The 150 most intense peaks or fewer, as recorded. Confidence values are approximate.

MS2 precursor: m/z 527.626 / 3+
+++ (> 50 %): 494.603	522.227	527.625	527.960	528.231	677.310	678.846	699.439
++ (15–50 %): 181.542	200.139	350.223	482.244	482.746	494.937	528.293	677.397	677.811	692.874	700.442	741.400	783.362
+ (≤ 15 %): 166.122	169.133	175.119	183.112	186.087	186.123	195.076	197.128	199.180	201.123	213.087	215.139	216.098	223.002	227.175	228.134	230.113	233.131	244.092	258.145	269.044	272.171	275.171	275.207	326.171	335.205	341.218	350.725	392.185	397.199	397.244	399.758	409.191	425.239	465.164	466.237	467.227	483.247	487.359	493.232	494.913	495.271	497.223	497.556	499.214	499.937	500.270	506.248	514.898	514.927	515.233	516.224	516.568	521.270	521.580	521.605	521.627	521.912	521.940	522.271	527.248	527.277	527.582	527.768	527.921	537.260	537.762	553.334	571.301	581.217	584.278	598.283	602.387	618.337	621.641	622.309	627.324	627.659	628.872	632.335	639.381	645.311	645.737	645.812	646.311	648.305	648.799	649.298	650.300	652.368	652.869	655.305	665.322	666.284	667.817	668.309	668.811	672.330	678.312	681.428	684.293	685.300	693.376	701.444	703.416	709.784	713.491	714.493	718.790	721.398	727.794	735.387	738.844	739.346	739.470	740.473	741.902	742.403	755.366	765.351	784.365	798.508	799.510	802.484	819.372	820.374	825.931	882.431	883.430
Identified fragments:
169.133  a(2)
197.128  b(2)
216.098  internal GGT
244.092  internal GEG
275.207  y(2)
326.171  internal PDL
341.218  y(6)-H2O++
350.223  y(6)++
350.725  y(6)++ 13C
399.758  y(7)++
425.239  internal VPDL
487.359  y(4)
494.603  y(15)+++
494.937  y(15)+++ 13C
495.271  y(15)+++ 13C2
499.214  internal PGGTGE
521.627  precursor-H2O+++
527.625  precursor+++
527.960  precursor+++ 13C
528.293  precursor+++ 13C2
553.334  internal PDLVK
598.283  b(7)
602.387  y(5)
655.305  b(8)
681.428  y(6)-H2O
692.874  y(14)++
693.376  y(14)++ 13C
699.439  y(6)
700.442  y(6) 13C
701.444  y(6) 13C2
741.400  y(15)++
741.902  y(15)++ 13C
742.403  y(15)++ 13C2
755.366  a(9)
765.351  b(9)-H2O
783.362  b(9)
784.365  b(9) 13C
798.508  y(7)
799.510  y(7) 13C
882.431  b(10)
883.430  b(10) 13C
Ranked matches:
#1 VPGGTGEGQVPDLVKK (99%)
Theoretical neutral mass: 1579.8570 Da
Intensity explained: 43%
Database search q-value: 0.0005
Protein match: Glycerol-3-phosphate acyltransferase 2, mitochondrial (GPAT2, Q6NUI2)
Residues: 128-143
Taxon: Homo sapiens

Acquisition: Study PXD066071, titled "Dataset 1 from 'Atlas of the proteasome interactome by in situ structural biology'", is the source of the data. The specimen is from Homo sapiens. Sample details: treatment: in situ SDA crosslinking with UV; fraction: SEC fraction 9. The sample was digested using trypsin. Instrument: Orbitrap Eclipse.